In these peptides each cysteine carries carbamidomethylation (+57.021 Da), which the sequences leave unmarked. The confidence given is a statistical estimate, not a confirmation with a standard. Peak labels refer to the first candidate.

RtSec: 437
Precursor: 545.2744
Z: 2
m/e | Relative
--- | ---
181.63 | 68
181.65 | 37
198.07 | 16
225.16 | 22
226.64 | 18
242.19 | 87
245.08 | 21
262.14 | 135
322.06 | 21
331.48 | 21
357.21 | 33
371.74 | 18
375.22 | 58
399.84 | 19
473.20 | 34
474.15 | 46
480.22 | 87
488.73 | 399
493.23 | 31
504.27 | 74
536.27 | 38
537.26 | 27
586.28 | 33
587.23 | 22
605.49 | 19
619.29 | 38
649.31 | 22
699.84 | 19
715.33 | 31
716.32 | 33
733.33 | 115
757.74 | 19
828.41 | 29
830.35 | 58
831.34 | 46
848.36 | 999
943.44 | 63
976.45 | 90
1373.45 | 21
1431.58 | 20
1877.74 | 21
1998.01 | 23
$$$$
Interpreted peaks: y2+ at 262.14, y3+ at 375.22, y4+ at 504.27, y5+ at 619.29, y6+ at 733.33, y7+ at 848.36, y8+ at 976.45, y8++ at 488.73, b2+ at 242.19, b3+ at 357.21, b5+ at 586.28, b6+ at 715.33, b7+ at 828.41, b8+ at 943.44, y7-H2O+ at 830.35, y7-NH3+ at 831.34, y8-NH3++ at 480.22, b2-NH3+ at 225.16, prec-H2O++ at 536.27, int. DE at 245.08, int. KDND at 473.20, int. DNDE at 474.15
Candidate: LKDNDELDK (0.99)
Formula: C45H76N12O19 | Protein match: V-type ATPase assembly factor PKR1 (PKR1, Q03880) | Residues: 75-83

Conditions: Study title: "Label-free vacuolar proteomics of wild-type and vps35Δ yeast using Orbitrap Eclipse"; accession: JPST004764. Sample species: Saccharomyces cerevisiae. Conditions of this sample: strain: BY4741; material: isolated vacuoles; genotype: vps35 deletion; time: stationary phase. The digesting enzyme was trypsin. Run on Orbitrap Eclipse, fragmented with HCD.